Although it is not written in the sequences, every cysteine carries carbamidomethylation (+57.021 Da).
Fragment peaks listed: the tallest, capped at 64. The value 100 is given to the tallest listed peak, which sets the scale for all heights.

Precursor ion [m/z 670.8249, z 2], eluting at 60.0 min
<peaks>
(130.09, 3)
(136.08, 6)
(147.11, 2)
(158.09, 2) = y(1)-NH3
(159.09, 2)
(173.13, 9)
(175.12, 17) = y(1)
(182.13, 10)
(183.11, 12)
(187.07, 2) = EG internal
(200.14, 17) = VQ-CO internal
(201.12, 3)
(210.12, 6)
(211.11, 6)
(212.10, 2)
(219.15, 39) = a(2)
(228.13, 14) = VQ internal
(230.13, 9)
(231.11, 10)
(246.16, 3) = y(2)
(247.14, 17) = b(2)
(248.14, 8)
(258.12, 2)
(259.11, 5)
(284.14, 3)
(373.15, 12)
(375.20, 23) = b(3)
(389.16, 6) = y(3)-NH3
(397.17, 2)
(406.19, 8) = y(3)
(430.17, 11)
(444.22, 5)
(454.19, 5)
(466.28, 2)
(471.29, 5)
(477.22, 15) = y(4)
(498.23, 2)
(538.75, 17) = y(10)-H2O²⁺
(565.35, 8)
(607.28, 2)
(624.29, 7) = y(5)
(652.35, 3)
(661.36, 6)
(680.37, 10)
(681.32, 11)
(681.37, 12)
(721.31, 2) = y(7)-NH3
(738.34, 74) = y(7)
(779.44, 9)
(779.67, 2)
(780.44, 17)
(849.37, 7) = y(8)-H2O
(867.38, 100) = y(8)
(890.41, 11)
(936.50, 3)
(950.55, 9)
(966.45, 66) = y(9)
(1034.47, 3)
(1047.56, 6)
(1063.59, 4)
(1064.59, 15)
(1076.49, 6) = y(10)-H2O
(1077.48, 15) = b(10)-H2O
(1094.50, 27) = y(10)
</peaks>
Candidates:
1) FVQVEGGFACAR: 99%
Explained intensity: 64% | Bond coverage: 9 of 11 | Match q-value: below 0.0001 | Protein match: Methylenetetrahydrofolate reductase (KK1_032039, A0A151RV29) | Protein positions: 84-95 | Residues the ladder does not order: F1-V2

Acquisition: Sample origin: Cajanus cajan. Experimental condition: material: leaf. Digestion protease: trypsin. Acquisition instrument: Q Exactive HF.